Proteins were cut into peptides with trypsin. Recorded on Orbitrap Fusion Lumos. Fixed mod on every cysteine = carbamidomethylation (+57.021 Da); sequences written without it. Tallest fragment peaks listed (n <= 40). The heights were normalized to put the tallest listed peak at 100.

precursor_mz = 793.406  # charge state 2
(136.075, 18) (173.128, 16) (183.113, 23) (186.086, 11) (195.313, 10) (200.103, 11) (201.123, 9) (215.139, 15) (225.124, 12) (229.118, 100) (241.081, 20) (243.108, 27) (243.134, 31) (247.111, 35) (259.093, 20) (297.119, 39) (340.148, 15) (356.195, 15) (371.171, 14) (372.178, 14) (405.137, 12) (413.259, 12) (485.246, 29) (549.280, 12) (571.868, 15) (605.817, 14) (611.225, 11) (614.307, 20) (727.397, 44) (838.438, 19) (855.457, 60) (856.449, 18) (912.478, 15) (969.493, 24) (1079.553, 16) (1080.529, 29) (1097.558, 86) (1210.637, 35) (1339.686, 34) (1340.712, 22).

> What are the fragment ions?
y2-H2O = 229.118, b10 = 1097.558, b7 = 855.457, b6 = 727.397, b11 = 1210.637, b12 = 1339.686, internal LE = 243.134, b10-NH3 = 1080.529, b9++ = 485.246, internal QGG = 243.108, b9 = 969.493, b5 = 614.307, internal EE-H2O = 241.081, internal EE = 259.093, b7-NH3 = 838.438, b10-H2O = 1079.553, internal LE-CO = 215.139, b8 = 912.478, b11++ = 605.817, internal LEE = 372.178, internal LE-H2O = 225.124, b10++ = 549.280, internal QG = 186.086

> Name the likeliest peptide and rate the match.
1. KLEDQLQGGQLEEV [0.99]

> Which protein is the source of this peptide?
NADH dehydrogenase [ubiquinone] 1 alpha subcomplex subunit 5 (NDUFA5, Q16718), residues 67 to 80.

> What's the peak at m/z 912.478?
m/z 912.478 is due to b8, that is, the first 8 residues (KLEDQLQG), charge 1+.